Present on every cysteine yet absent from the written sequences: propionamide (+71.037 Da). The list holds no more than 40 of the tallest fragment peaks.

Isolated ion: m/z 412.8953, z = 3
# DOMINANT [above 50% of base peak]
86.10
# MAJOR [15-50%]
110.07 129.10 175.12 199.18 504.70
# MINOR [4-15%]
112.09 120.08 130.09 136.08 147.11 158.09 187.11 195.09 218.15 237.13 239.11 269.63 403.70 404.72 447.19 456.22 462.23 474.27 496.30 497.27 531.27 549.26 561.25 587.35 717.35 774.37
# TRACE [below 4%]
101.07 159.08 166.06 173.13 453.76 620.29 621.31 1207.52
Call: LLVHGPASGTER [high]
Modifications: none
Elemental formula: C53H89N17O17
Monoisotopic mass: 1235.6622 Da
Matched intensity: 55%
Backbone bonds with an ion: 6 of 11
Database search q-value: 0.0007
Protein's organism: Bos taurus
Observed mass: 1235.664 Da
Order not shown by the fragments: L1-V3, P6-A7, G9-E11
Peaks accounted for: 86.10 -> L/I immonium, 110.07 -> H immonium, 112.09 -> R-17 immonium, 158.09 -> y1-17, 159.08 -> internal AS, 175.12 -> y1, 195.09 -> internal HG, 199.18 -> a2, 237.13 -> internal VH, 456.22 -> y9^2+, 462.23 -> y4, 549.26 -> y5, 717.35 -> y7, 774.37 -> y8

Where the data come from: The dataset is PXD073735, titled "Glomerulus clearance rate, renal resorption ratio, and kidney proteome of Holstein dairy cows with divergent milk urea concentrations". The biological source of the sample is Bos taurus. The protein sample was treated with trypsin for digestion. For these measurements the instrument was Q Exactive HF.